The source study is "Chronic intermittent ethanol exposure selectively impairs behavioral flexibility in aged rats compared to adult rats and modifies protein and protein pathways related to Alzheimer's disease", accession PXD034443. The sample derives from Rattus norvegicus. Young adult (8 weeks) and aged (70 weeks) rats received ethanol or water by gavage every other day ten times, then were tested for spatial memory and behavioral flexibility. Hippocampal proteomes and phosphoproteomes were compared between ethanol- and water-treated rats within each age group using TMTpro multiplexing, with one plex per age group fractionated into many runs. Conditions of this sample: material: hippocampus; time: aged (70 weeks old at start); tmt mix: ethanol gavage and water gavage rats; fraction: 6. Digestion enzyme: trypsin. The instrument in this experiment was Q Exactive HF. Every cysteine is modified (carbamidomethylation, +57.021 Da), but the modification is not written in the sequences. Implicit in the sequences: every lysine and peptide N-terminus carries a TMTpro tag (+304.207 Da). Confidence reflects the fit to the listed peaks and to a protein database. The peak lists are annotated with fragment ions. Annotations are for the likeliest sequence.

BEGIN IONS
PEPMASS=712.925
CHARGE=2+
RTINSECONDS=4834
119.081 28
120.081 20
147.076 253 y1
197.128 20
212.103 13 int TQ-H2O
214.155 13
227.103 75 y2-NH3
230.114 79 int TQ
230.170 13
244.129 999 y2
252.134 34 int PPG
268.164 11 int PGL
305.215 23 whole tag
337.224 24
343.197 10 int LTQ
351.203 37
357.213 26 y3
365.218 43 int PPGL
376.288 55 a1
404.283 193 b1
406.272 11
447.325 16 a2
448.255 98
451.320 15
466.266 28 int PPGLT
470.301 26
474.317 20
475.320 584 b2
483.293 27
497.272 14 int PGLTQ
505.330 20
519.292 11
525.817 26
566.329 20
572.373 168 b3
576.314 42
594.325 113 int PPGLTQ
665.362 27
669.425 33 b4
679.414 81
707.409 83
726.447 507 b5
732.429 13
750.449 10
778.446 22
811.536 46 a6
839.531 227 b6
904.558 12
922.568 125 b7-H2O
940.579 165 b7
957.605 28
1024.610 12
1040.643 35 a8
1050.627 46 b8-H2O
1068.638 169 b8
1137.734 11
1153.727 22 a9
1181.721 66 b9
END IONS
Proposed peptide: VAPPGLTQIPQ, 0.99
PTMs: only the fixed ones
Intensity explained: 84%
Cleavages seen: 10 of 10
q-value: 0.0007
Termini: one end was not made by the enzyme
Residues whose order the peaks leave open: none